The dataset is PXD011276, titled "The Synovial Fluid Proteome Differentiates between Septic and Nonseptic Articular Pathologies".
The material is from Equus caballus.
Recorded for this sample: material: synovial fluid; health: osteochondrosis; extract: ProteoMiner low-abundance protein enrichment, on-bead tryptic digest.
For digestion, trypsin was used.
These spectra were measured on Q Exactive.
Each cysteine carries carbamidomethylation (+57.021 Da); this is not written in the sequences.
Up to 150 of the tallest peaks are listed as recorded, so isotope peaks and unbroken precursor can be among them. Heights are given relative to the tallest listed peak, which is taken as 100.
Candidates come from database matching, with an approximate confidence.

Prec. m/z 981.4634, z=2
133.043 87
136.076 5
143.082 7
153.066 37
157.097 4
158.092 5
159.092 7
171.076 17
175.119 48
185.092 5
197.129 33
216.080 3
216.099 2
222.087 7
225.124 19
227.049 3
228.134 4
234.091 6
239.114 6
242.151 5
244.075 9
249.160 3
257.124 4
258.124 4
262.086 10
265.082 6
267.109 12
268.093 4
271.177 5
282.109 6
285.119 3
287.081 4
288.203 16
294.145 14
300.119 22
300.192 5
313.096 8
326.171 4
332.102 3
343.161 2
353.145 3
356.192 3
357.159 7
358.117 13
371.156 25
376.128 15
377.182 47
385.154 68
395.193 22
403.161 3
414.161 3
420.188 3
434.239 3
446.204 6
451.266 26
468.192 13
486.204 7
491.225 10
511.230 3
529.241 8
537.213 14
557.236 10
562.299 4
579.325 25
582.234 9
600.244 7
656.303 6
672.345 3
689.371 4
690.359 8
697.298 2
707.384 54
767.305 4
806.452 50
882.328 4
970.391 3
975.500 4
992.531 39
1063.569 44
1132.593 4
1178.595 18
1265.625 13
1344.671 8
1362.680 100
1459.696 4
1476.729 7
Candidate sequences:
* [-17.0265]-QICTNPSDAWVQQYIR, 99%
Modifications: cyclisation to pyroglutamate on the N-terminus
Monoisotopic mass: 1960.9101 Da
Share of listed intensity explained: 76%
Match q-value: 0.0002
Observed mass: 1960.912 Da
Residues whose order the peaks leave open: Q1-I2
Annotation: 133.043 (immonium C(cam)), 136.076 (immonium Y), 157.097 (int(PS-CO)), 158.092 (y1-NH3), 159.092 (immonium W), 175.119 (y1), 185.092 (int(PS)), 197.129 (a2), 216.099 (int(TN)), 225.124 (b2), 228.134 (int(VQ)), 234.091 (int(CT-CO)), 244.075 (int(CT-H2O)), 257.124 (int(QQ)), 258.124 (int(AW)), 262.086 (int(CT)), 271.177 (y2-NH3), 282.109 (int(PSD-H2O)), 288.203 (y2), 300.119 (int(PSD)), 356.192 (int(VQQ)), 357.159 (a3), 358.117 (int(CTN-H2O)), 371.156 (int(PSDA)), 376.128 (int(CTN)), 385.154 (b3), 414.161 (int(NPSD)), 420.188 (int(QQY)), 434.239 (y3-NH3), 451.266 (y3), 468.192 (b4-H2O), 486.204 (b4), 557.236 (int(PSDAW)), 562.299 (y4-NH3), 579.325 (y4), 582.234 (b5-H2O), 600.244 (b5), 656.303 (int(PSDAWV)), 690.359 (y5-NH3), 697.298 (b6), 707.384 (y5), 767.305 (b7-NH3), 806.452 (y6), 882.328 (b8-NH3), 970.391 (b9), 975.500 (y7-NH3), 992.531 (y7), 1063.569 (y8), 1178.595 (y9), 1265.625 (y10), 1344.671 (y11-H2O), 1362.680 (y11), 1459.696 (y12-NH3), 1476.729 (y12)